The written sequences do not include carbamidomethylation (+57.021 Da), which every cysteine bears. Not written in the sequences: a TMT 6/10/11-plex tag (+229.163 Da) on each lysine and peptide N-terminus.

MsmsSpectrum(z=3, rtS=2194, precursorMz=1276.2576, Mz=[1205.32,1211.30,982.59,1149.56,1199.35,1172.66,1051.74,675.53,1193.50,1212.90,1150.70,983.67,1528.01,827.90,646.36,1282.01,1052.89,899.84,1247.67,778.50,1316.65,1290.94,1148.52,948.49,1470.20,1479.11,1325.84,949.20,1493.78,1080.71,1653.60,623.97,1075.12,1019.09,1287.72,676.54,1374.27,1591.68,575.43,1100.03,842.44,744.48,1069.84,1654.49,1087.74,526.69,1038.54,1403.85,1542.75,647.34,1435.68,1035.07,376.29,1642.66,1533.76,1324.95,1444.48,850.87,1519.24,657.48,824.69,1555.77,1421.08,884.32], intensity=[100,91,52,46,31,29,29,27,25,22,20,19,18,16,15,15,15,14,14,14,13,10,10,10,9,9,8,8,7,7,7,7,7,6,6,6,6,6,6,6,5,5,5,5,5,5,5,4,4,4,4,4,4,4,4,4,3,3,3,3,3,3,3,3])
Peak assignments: 376.29: y(1) | 575.43: y(8)(2+) | 623.97: b(8)-H3PO4(2+) | 646.36: b(3) | 647.34: b(3) 13C | 657.48: y(4)-H2O | 675.53: y(4) | 676.54: y(4) 13C | 744.48: y(5)-H3PO4 | 842.44: y(5) | 899.84: b(13)-H3PO4(2+) | 948.49: b(13)(2+) | 982.59: b(6)-H3PO4 | 983.67: b(6)-H3PO4 13C | 1035.07: b(16)-H3PO4(2+) | 1038.54: y(17)-H3PO4(2+) | 1051.74: y(8)-H3PO4 | 1052.89: y(8)-H3PO4 13C | 1075.12: b(16)-H2O(2+) | 1080.71: b(6) | 1087.74: y(17)(2+) | 1100.03: b(17)-H3PO4(2+) | 1148.52: b(17)(2+) | 1149.56: y(8) | 1150.70: y(8) 13C | 1193.50: y(19)(2+) or y(20)-H3PO4(2+) | 1212.90: b(18)(2+) | 1290.94: b(20)-H3PO4(2+) | 1316.65: y(9) | 1374.27: y(22)(2+) | 1403.85: y(10) | 1444.48: b(23)-H3PO4(2+) | 1528.01: b(24)-H3PO4(2+) | 1533.76: y(24)-H2O(2+) | 1555.77: b(11)-H3PO4
ID: CQQPRT[Phospho]PS[Phospho]PLVLEGTIEQSS[Phospho]PPLS[Phospho]PTTK - 0.55
Measured neutral mass: 3825.751 Da

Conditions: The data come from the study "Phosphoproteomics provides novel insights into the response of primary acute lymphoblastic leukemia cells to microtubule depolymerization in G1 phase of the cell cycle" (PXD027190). This one is from Homo sapiens. The study asks which protein expression and phosphorylation changes follow microtubule depolymerization by vincristine in G1-phase primary acute lymphoblastic leukemia cells. Elutriated G1 cells were treated with vehicle or vincristine for 12 h, with or without palbociclib pretreatment to block death induction, in biological triplicate and measured by TMT-multiplexed phosphoproteomics and total proteomics. Sample conditions: strain: ALL-5 primary acute lymphoblastic leukemia cells; material: cells (G1 phase, elutriated); health: acute lymphoblastic leukemia; medium: Iscove's Modified Dulbecco's Medium with supplements; extract: phosphopeptide enriched (TiO2 and Fe-NTA). Protein digestion was performed with trypsin. MS/MS acquired on Orbitrap Fusion Lumos. Fragment m/z values are accurate only to about 0.5.